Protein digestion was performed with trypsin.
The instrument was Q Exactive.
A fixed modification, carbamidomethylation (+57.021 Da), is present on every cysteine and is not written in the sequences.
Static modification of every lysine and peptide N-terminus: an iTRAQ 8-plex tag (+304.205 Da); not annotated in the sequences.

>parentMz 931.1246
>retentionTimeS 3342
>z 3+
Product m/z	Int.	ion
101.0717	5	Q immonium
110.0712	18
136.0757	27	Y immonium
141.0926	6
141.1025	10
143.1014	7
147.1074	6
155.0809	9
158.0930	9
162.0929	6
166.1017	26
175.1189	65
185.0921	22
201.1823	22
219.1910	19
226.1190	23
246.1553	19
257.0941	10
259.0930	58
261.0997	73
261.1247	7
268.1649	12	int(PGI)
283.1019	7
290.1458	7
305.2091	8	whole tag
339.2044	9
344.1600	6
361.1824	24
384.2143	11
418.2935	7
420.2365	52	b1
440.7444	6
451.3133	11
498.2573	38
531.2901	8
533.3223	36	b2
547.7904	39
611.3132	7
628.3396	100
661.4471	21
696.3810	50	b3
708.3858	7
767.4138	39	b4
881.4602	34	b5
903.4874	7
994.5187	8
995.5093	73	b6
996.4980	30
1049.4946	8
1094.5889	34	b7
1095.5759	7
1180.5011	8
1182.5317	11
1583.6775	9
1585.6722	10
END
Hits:
1. DLYANNVLSGGTTMYPGIADRMQ | good, 90%
Monoisotopic mass: 2790.3624 Da
Error: -3.7 ppm
Bonds covered: 7 of 22
Order taken from the database: L8-Q23